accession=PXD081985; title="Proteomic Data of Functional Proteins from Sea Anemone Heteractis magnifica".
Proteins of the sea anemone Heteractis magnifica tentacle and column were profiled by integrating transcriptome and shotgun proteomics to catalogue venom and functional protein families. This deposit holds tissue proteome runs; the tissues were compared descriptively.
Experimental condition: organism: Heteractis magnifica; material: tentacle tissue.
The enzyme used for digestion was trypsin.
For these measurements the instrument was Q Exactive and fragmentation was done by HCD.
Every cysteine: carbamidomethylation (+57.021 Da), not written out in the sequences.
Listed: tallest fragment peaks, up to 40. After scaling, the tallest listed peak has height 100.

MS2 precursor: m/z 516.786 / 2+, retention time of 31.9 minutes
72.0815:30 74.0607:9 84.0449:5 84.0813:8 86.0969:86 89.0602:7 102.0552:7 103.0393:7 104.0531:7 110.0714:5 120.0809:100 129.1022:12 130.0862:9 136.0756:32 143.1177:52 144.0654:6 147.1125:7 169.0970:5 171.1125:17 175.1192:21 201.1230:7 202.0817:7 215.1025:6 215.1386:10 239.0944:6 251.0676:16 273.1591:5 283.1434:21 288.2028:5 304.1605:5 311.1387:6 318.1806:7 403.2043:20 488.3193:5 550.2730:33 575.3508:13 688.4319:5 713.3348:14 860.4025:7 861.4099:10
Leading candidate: (ac)-TSNLSTVIR, fairly confident
Theoretical neutral mass: 1031.5611 Da | Matched intensity: 28% | Backbone bonds with an ion: 6 of 8 | Residues whose order the peaks leave open: S2-N3, T6-V7
Identified fragments: 175.12 (y1) | 288.20 (y2) | 488.32 (y4) | 575.35 (y5) | 688.43 (y6) | 144.07 (b1) | 72.08 (immonium V) | 74.06 (immonium T) | 86.10 (immonium L/I)